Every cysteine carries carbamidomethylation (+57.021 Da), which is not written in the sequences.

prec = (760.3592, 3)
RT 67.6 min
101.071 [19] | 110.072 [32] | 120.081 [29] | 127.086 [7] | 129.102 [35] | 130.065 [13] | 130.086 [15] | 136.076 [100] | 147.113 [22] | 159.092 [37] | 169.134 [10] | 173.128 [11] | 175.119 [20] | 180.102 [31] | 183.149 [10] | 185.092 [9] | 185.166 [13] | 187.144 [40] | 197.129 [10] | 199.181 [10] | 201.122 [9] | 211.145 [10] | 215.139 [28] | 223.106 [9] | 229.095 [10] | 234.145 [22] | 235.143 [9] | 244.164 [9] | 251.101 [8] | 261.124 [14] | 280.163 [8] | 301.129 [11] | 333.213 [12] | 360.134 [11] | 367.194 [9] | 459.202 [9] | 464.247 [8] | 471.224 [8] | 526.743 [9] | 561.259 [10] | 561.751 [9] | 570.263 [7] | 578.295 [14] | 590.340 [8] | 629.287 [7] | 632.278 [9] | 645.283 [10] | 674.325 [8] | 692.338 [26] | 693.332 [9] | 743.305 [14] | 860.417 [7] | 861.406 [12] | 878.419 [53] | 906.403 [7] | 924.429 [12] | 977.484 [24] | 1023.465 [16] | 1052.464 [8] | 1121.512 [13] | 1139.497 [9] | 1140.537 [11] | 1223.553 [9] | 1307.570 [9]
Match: LM[Oxidation]YIHSYQSYVWNNMVSK
Reliability: confident
Calculated mass: 2278.0551 Da | Precursor mass error: +0.3 ppm | Matched intensity: 63% | Cleavages seen: 13 of 17 | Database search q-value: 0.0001 | Species: Homo sapiens | Measured neutral mass: 2278.056 Da | Stretches of unproven order: L1-M2, Y3-H5, S6-Y7
Fragment annotation: 101.071 immonium Q, 110.072 immonium H, 129.102 y1-H2O, 130.086 y1-NH3, 136.076 immonium Y, 147.113 y1, 159.092 immonium W, 197.129 b2-CH4SO, 223.106 internal SY-CO, 229.095 internal NN, 234.145 y2, 251.101 internal SY, 261.124 b2, 301.129 internal WN, 333.213 y3, 360.134 internal NNM, 459.202 internal NNMV, 464.247 y4, 526.743 b8++, 561.259 y5-NH3, 561.751 b9-NH3++, 570.263 b9++, 578.295 y5, 674.325 b5, 692.338 y6, 860.417 y7-H2O, 861.406 y7-NH3, 878.419 y7, 906.403 b7-H2O, 924.429 b7, 977.484 y8, 1023.465 b16++, 1121.512 b9-H2O, 1139.497 b9, 1140.537 y9

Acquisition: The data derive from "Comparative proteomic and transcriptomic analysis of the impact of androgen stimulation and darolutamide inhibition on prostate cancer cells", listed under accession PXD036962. Biological source: Homo sapiens. Protein cleavage by trypsin. Note that the data were acquired on Q Exactive Plus with HCD fragmentation.